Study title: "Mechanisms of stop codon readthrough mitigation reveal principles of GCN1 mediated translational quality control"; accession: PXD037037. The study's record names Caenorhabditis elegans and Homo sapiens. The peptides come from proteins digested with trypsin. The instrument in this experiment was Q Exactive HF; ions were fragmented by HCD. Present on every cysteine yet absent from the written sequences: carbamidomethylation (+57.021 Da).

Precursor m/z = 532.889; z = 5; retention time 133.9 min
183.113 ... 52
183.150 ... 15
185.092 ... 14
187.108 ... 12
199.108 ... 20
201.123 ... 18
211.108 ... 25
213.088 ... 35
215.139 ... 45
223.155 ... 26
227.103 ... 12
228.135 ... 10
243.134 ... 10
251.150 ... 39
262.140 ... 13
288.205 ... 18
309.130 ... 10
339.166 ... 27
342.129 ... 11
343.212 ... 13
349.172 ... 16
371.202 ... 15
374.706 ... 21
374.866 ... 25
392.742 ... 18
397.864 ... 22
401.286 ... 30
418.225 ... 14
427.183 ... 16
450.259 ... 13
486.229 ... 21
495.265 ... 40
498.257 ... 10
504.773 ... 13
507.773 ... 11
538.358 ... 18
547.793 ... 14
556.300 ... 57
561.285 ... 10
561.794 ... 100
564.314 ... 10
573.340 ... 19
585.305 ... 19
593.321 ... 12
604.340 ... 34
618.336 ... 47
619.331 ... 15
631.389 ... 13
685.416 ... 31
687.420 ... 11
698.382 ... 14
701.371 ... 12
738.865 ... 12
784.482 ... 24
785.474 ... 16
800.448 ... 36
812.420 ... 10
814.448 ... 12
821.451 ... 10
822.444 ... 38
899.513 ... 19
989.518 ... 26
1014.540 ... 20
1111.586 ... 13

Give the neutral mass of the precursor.
The calculation (m/z − 1.00728) × 5 returns 2659.409 Da.

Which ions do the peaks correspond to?
288.205 y2 +IR; 401.286 y3 +I; 685.416 y5 +FH; 343.212 y5 2+; 800.448 y6 +D; 899.513 y7 +V; 450.259 y7 2+; 1014.540 y8 +D; 507.773 y8 2+; 1111.586 y9 +P; 556.300 y9 2+; 371.202 y9 3+; 251.150 b2 +HL; 564.314 b5 +ELA; 701.371 b6 +H; 504.773 b9 2+ +LHG; 561.794 b10 2+ +N; 374.866 b10 3+; 618.336 b11 2+ +L; 223.155 a2; 183.113 internal-LS-H2O; 185.092 internal-PD-CO; 201.123 internal-LS; 213.088 internal-PD; 215.139 internal-LE-CO; 228.135 internal-NL; 243.134 internal-LE; 309.130 internal-HGN; 427.183 internal-PDVD

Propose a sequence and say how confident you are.
HLELAHLHGNLLSNPDVDFHIIR
Confidence: very high, 99%
Other possibilities: none

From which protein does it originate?
E3 ubiquitin-protein ligase listerin (Y54E10A.11, Q65XX2, Caenorhabditis elegans), residues 490 to 512.

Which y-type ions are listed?
y2, y3, y5, y6, y7, y8 and y9.

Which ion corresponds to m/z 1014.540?
The identity of the m/z 1014.540 peak is y8: the last 8 residues (DVDFHIIR), charge 1+.

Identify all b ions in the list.
b2, b5, b6, b9, b10 and b11.